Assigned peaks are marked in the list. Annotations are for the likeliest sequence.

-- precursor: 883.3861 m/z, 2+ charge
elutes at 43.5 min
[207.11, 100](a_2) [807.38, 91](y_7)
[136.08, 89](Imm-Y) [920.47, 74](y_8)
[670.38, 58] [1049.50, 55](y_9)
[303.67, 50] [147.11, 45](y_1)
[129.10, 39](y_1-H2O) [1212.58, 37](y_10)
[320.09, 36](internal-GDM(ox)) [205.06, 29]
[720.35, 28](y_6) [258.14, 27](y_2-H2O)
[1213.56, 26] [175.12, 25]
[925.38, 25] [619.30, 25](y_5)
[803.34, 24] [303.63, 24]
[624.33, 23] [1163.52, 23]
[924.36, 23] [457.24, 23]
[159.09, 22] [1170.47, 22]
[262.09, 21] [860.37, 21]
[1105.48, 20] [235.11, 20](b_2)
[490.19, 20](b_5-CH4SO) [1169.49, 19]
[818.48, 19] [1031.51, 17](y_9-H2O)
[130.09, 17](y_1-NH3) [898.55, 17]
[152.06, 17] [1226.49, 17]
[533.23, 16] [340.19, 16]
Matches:
1. AYGDM(ox)YELSTNTQEK (prob. 0.90)
Modifications: oxidation on M5
Elemental formula: C74H112N18O30S
Theoretical neutral mass: 1764.7512 Da
Error: +3.6 ppm
Intensity explained: 55%
Bonds covered: 8 of 14
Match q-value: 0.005
Taxon: Homo sapiens

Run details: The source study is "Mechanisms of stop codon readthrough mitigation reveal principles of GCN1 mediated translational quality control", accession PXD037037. Species in the dataset: Caenorhabditis elegans and Homo sapiens. The digestion used trypsin. Measured on Q Exactive HF (HCD).